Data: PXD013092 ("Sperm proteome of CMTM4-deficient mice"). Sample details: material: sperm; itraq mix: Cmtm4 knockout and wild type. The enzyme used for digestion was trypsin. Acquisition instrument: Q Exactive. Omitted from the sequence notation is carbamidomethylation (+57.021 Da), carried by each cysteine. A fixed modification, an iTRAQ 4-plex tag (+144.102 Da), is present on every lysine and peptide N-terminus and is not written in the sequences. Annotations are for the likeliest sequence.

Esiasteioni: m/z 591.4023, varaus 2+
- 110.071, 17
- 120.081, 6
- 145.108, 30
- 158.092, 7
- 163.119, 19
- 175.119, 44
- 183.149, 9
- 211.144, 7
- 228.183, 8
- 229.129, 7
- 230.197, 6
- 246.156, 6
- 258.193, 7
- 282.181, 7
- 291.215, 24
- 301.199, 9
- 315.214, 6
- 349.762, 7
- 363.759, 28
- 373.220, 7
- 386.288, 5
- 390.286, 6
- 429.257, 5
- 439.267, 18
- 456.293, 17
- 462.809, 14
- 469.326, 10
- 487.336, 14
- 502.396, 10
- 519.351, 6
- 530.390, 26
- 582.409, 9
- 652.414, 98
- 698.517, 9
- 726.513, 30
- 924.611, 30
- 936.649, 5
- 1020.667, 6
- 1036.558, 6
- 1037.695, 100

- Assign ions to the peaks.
  175.119 is y1; 246.156 is y2; 456.293 is y4; 652.414 is y6; 924.611 is y7; 462.809 is y7²⁺; 258.193 is b1; 530.390 is b2; 726.513 is b4; 363.759 is b4²⁺; 936.649 is b6; 158.092 is y1-NH3; 229.129 is y2-NH3; 439.267 is y4-NH3; 230.197 is a1; 502.396 is a2; 698.517 is a4; 183.149 is int PI-CO; 211.144 is int PI; 282.181 is int PIA; 469.326 is int KPV; 145.108 is cleaved tag

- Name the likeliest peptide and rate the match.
  * LKPVPIAR, probability 95%